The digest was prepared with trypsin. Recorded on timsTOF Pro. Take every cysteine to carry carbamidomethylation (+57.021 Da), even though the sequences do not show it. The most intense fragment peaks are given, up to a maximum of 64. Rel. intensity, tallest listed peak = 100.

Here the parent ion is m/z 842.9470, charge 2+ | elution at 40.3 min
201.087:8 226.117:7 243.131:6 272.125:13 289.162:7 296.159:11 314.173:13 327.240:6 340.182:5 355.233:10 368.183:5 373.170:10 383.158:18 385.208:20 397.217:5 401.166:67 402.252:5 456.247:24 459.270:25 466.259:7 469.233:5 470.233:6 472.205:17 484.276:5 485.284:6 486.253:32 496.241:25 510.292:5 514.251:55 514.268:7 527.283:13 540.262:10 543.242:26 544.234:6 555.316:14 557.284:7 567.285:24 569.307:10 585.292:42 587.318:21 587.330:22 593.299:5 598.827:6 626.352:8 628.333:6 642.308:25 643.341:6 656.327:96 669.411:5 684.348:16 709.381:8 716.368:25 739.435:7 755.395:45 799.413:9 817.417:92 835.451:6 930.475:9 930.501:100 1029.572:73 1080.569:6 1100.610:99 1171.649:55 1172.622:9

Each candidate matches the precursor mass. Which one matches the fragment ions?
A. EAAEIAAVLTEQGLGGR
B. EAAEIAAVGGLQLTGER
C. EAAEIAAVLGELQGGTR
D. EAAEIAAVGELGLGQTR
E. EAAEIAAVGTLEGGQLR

Choice A, EAAEIAAVLTEQGLGGR. Number of matched b and y ions: 17 for A, 11 for B, 12 for C, 11 for D and 11 for E.

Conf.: 99%
Ion assignments: 289.162 -> y3; 402.252 -> y4; 459.270 -> y5; 587.330 -> y6; 716.368 -> y7; 817.417 -> y8; 930.501 -> y9; 1029.572 -> y10; 1100.610 -> y11; 1171.649 -> y12; 201.087 -> b2; 272.125 -> b3; 401.166 -> b4; 514.251 -> b5; 585.292 -> b6; 656.327 -> b7; 755.395 -> b8; 799.413 -> y8-H2O; 383.158 -> b4-H2O; 496.241 -> b5-H2O; 567.285 -> b6-H2O; 1080.569 -> b11-H2O; 373.170 -> a4; 628.333 -> a7; 296.159 -> internal-AEI-H2O; 314.173 -> internal-AEI; 355.233 -> internal-IAAV; 385.208 -> internal-AAEI